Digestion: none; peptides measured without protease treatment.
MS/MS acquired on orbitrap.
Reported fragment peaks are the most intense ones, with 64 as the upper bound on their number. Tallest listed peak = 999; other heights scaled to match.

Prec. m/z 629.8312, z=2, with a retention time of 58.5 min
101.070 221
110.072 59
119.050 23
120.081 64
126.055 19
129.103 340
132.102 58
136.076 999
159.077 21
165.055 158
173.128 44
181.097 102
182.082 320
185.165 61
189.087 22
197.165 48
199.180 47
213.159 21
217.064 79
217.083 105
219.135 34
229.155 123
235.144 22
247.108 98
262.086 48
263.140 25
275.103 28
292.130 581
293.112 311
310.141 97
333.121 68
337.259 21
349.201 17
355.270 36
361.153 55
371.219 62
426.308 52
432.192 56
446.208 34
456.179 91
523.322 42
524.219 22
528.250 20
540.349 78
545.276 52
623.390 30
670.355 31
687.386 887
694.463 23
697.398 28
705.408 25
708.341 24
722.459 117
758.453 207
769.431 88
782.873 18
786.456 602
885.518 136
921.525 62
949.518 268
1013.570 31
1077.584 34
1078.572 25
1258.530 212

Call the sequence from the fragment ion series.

The precursor ion (m/z 629.8312, charge 2+) has a neutral mass of 1257.648 Da.

From the N-terminus, the b series, with one proton (1.007) as its origin:
b(n) 355.270: +354.263 = a gap, not read here
b(n) 426.308: +71.038 = A
b(n) 540.349: +114.041 = N
b(n) 687.386: +147.037 = M(+15.99)
b(n) 786.456: +99.070 = V
b(n) 949.518: +163.062 = Y
b(n) 1077.584: +128.066 = Q
The whole peptide (MH+ - H2O) lies 163.06 above the last b ion, matching Y

Reading, N- to C-terminus: <gap 354.263>ANM(ox)VYQY (unresolved stretches are given as masses).

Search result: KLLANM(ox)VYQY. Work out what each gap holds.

The gap of 354.263 is KLL, calculated 354.263.
Calculated mass 1257.643 Da; observed 1257.648 Da.

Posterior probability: 0.99
Fragment ions: 182.082: y1 +Y, 310.141: y2 +Q, 355.270: b3 +KLL, 426.308: b4 +A, 540.349: b5 +N, 687.386: b6 +M(ox), 786.456: b7 +V, 949.518: b8 +Y, 1077.584: b9 +Q, 292.130: y2-H2O, 293.112: y2-NH3, 456.179: y3-NH3, 337.259: b3-H2O, 523.322: b5-NH3, 623.390: b6-CH4SO, 670.355: b6-NH3, 722.459: b7-CH4SO, 769.431: b7-NH3, 885.518: b8-CH4SO, 921.525: a8, 235.144: int. VY-CO, 262.086: int. NM(ox), 263.140: int. VY, 333.121: int. ANM(ox), 361.153: int. NM(ox)V, 432.192: int. ANM(ox)V, 446.208: int. LANM(ox), 524.219: int. NM(ox)VY, 101.070: Q immonium, 136.076: Y immonium